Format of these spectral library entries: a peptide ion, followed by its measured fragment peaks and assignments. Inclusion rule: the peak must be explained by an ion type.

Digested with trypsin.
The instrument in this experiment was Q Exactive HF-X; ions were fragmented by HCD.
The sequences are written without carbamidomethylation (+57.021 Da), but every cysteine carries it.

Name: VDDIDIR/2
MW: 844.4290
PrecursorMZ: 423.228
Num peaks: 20
158.095 3 y1-17
175.122 18 y1
187.110 27 a2
201.126 7 internal DI-28
215.106 19 b2
229.121 3 internal DI
231.064 2 internal DD
271.180 5 y2-17
288.207 100 y2
330.134 10 b3
344.150 4 internal DDI
386.209 3 y3-17
403.236 14 y3
459.178 3 internal DDID
516.322 17 y4
614.318 1 y5-17
631.350 47 y5
728.368 4 y6-18
729.352 2 y6-17
746.378 63 y6
Conf.: almost certain

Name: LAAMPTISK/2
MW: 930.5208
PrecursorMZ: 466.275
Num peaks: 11
129.104 27 y1-18
130.089 13 y1-17
147.115 17 y1
157.136 100 a2
185.131 91 b2
234.148 17 y2
256.169 51 b3
347.234 15 y3
676.379 27 y6
747.418 86 y7
818.455 46 y8
Conf.: almost certain